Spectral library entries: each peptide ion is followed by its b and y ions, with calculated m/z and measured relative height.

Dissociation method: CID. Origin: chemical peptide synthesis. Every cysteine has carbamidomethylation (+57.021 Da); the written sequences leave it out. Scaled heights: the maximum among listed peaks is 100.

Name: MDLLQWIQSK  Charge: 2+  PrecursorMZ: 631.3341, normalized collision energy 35
(234.145, 13) "y2",
(247.075, 14) "b2",
(360.159, 46) "b3",
(362.203, 31) "y3",
(395.216, 1) "y6²⁺",
(451.758, 1) "y7²⁺",
(473.243, 29) "b4",
(475.287, 40) "y4",
(508.300, 10) "y8²⁺",
(565.814, 3) "y9²⁺",
(601.301, 37) "b5",
(661.367, 89) "y5",
(787.381, 24) "b6",
(789.425, 100) "y6",
(900.465, 39) "b7",
(902.509, 40) "y7",
(1015.594, 24) "y8",
(1028.523, 26) "b8",
(1115.555, 6) "b9",
(1130.620, 8) "y9"

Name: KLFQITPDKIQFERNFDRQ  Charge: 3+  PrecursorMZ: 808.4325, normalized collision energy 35
(242.186, 2) "b2",
(259.160, 1) "b4²⁺",
(283.140, 1) "y4²⁺",
(303.178, 14) "y2",
(366.226, 1) "b6²⁺",
(389.255, 9) "b3",
(418.204, 6) "y3",
(418.212, 6) "y6²⁺",
(472.266, 3) "b8²⁺",
(517.313, 2) "b4",
(536.313, 1) "b9²⁺",
(556.268, 3) "y8²⁺",
(565.273, 4) "y4",
(592.856, 2) "b10²⁺",
(620.297, 2) "y9²⁺",
(630.397, 9) "b5",
(656.885, 1) "b11²⁺",
(676.839, 10) "y10²⁺",
(679.316, 19) "y5",
(730.419, 1) "b12²⁺",
(731.445, 8) "b6",
(740.886, 73) "y11²⁺",
(794.940, 4) "b13²⁺",
(798.400, 4) "y12²⁺",
(828.498, 1) "b7",
(835.417, 2) "y6",
(846.926, 58) "y13²⁺",
(872.991, 2) "b14²⁺",
(897.450, 100) "y14²⁺",
(943.525, 15) "b8",
(953.992, 92) "y15²⁺",
(964.460, 1) "y7",
(1003.547, 3) "b16²⁺",
(1018.021, 43) "y16²⁺",
(1061.060, 48) "b17²⁺",
(1071.620, 2) "b9",
(1091.556, 92) "y17²⁺",
(1111.528, 1) "y8",
(1139.111, 3) "b18²⁺",
(1148.098, 32) "y18²⁺",
(1184.704, 1) "b10",
(1239.587, 1) "y9",
(1312.762, 1) "b11",
(1352.671, 1) "y10",
(1459.831, 1) "b12",
(1480.766, 1) "y11",
(1588.873, 1) "b13",
(1692.845, 1) "y13"

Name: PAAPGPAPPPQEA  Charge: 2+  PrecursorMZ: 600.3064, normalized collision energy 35
(169.097, 1) "b2",
(219.098, 1) "y2",
(240.134, 25) "b3",
(337.187, 1) "b4",
(347.156, 1) "y3",
(394.208, 2) "b5",
(444.209, 1) "y4",
(491.261, 1) "b6",
(541.262, 5) "y5",
(562.298, 100) "b7",
(638.314, 99) "y6",
(659.351, 4) "b8",
(709.352, 1) "y7",
(756.404, 1) "b9",
(806.404, 2) "y8",
(853.457, 1) "b10",
(863.426, 1) "y9",
(960.479, 54) "y10",
(981.515, 3) "b11",
(1031.516, 1) "y11",
(1102.553, 1) "y12",
(1110.558, 1) "b12"

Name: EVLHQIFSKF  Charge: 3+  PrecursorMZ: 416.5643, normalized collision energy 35
(166.086, 2) "y1",
(191.110, 1) "y3²⁺",
(229.118, 1) "b2",
(240.134, 1) "b4²⁺",
(264.644, 14) "y4²⁺",
(294.181, 1) "y2",
(304.164, 2) "b5²⁺",
(321.186, 3) "y5²⁺",
(360.706, 1) "b6²⁺",
(381.213, 22) "y3",
(385.216, 2) "y6²⁺",
(434.240, 1) "b7²⁺",
(453.745, 38) "y7²⁺",
(479.261, 1) "b4",
(510.287, 26) "y8²⁺",
(528.282, 100) "y4",
(541.803, 2) "b9²⁺",
(559.821, 1) "y9²⁺",
(607.320, 1) "b5",
(641.366, 1) "y5",
(720.404, 1) "b6",
(769.424, 1) "y6",
(867.472, 1) "b7",
(954.504, 1) "b8"

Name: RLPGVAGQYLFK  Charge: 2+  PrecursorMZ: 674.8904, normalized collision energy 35
(270.192, 5) "b2",
(294.181, 26) "y2",
(326.200, 2) "b7²⁺",
(367.245, 1) "b3",
(390.230, 5) "b8²⁺",
(407.265, 11) "y3",
(413.727, 1) "y7²⁺",
(424.267, 4) "b4",
(463.261, 2) "y8²⁺",
(471.761, 40) "b9²⁺",
(523.335, 14) "b5",
(528.303, 23) "b10²⁺",
(540.298, 2) "y10²⁺",
(570.329, 10) "y4",
(594.372, 12) "b6",
(601.838, 11) "b11²⁺",
(651.394, 5) "b7",
(698.387, 1) "y5",
(755.409, 8) "y6",
(779.452, 36) "b8",
(826.446, 11) "y7",
(925.514, 3) "y8",
(942.516, 51) "b9",
(982.536, 1) "y9",
(1055.600, 100) "b10",
(1079.588, 19) "y10",
(1192.672, 7) "y11",
(1202.668, 55) "b11"

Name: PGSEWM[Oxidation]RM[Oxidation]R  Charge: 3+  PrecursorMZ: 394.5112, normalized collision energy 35
(155.081, 6) "b2",
(175.119, 2) "y1",
(239.631, 1) "y3²⁺",
(242.114, 2) "b3",
(313.149, 1) "y4²⁺",
(322.154, 1) "y2",
(371.156, 7) "b4",
(406.189, 19) "y5²⁺",
(430.690, 1) "b7²⁺",
(470.710, 4) "y6²⁺",
(478.255, 1) "y3",
(504.207, 3) "b8²⁺",
(514.226, 45) "y7²⁺",
(542.737, 100) "y8²⁺",
(625.291, 1) "y4",
(860.372, 1) "b7"

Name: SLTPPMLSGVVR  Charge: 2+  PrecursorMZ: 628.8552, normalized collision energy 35
(201.123, 1) "b2",
(274.187, 1) "y2",
(302.171, 4) "b3",
(373.256, 1) "y3",
(381.221, 1) "y7²⁺",
(399.224, 1) "b4",
(429.747, 1) "y8²⁺",
(430.277, 1) "y4",
(478.273, 100) "y9²⁺",
(496.277, 1) "b5",
(517.309, 2) "y5",
(528.797, 33) "y10²⁺",
(585.339, 1) "y11²⁺",
(627.317, 1) "b6",
(740.401, 1) "b7",
(761.434, 1) "y7",
(827.433, 1) "b8",
(858.487, 2) "y8",
(884.455, 1) "b9",
(955.539, 15) "y9",
(983.523, 1) "b10",
(1056.587, 3) "y10",
(1082.591, 1) "b11"